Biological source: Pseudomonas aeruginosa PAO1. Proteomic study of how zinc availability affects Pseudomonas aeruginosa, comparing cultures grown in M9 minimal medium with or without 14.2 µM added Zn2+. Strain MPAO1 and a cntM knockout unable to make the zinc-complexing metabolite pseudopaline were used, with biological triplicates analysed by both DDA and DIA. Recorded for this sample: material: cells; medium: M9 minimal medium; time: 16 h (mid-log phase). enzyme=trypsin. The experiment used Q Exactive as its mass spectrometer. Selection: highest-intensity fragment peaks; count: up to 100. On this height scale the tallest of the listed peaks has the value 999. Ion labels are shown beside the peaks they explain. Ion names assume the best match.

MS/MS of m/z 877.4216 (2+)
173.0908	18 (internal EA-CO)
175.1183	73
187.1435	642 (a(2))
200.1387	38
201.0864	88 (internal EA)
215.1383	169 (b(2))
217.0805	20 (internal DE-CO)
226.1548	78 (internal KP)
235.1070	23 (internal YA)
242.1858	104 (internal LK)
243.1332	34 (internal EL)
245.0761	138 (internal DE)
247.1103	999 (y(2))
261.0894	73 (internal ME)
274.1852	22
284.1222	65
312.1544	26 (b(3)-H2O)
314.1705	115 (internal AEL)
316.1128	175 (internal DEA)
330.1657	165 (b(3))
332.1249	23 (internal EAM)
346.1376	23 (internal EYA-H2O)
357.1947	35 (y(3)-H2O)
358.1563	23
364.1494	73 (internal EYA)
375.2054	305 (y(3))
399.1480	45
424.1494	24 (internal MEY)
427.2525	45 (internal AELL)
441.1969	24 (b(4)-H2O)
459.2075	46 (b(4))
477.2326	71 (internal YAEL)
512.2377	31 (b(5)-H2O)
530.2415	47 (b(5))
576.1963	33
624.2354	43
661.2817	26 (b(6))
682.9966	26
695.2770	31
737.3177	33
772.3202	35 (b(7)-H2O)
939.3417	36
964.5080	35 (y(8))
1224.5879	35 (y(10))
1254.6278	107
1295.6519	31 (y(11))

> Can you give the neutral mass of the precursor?
In daltons, 1752.829, from (m/z − 1.00728) × 2.

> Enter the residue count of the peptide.
It has 15 residues.

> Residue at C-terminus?
M (methionine).

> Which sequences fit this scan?
1) TLDEAMEYAELLKPM, probability 99%